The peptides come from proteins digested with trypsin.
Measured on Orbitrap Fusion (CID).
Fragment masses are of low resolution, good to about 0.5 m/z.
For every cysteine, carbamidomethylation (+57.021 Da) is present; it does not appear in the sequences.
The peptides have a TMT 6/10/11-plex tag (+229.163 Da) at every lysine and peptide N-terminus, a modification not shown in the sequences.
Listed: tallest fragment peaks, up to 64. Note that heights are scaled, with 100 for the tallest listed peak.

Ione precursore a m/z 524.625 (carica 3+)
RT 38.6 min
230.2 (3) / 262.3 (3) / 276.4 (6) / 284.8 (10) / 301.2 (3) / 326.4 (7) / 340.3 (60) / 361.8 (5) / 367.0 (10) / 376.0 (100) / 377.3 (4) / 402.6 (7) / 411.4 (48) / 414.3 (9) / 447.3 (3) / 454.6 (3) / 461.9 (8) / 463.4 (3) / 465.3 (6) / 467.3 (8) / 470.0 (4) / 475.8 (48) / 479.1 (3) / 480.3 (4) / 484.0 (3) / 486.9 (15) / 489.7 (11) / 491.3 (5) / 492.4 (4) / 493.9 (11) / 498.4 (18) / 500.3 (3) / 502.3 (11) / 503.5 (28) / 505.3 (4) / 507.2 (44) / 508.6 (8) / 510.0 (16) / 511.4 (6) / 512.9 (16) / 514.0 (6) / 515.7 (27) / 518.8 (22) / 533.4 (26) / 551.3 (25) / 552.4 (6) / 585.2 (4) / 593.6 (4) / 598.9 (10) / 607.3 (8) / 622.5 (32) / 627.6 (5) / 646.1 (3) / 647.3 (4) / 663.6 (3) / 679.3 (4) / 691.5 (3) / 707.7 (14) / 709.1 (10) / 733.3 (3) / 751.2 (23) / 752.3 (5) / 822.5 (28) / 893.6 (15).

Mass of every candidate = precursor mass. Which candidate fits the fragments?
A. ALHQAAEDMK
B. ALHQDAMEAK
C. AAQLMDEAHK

A (ALHQAAEDMK).

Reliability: 99%
Identified fragments: 507.2 y2, 622.5 y3, 751.2 y4, 822.5 y5, 893.6 y6, 447.3 y6++, 511.4 y7++, 301.2 b1, 414.3 b2, 551.3 b3, 679.3 b4, 340.3 b4++, 376.0 b5++, 411.4 b6++, 475.8 b7++, 533.4 b8++, 598.9 b9++, 502.3 y7-H2O++, 518.8 p-H2O+++, 552.4 b3 isotope, 752.3 y4 isotope